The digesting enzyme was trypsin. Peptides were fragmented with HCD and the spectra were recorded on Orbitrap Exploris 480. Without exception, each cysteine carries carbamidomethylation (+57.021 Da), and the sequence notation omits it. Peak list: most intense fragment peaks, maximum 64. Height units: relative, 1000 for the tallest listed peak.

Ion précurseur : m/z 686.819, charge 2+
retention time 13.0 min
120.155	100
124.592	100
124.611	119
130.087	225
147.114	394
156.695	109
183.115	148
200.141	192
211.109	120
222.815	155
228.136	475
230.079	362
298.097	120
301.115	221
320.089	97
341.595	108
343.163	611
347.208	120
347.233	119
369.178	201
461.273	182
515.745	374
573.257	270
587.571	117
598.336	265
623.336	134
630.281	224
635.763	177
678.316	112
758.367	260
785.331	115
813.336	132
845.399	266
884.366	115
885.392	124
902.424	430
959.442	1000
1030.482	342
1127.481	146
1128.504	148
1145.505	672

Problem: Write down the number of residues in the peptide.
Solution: Peptide length = 13 residues.

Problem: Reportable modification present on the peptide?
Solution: None.

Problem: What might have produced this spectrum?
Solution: INDAGGSCHNTVK
Estimated probability: 99%

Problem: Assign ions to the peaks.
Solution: 959.442 (y9) | 1145.505 (y11) | 343.163 (b3) | 228.136 (b2) | 902.424 (y8) | 147.114 (y1) | 515.745 (y10^2) | 230.079 (internal ND) | 1030.482 (y10) | 573.257 (y11^2) | 845.399 (y7) | 598.336 (y5) | 758.367 (y6) | 130.087 (y1-NH3) | 630.281 (y12^2) | 301.115 (internal NDA) | 200.141 (a2) | 461.273 (y4) | 885.392 (y8-NH3) | 298.097 (internal CH) | 211.109 (b2-NH3) | 347.233 (y3) | 678.316 (p-NH3^2)

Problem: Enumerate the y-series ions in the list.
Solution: y1, y3, y4, y5, y6, y7, y8, y9, y10, y11 and y12.

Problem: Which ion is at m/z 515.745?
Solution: Ion y10^2 is the peak at m/z 515.745: the last 10 residues (AGGSCHNTVK), charge 2+.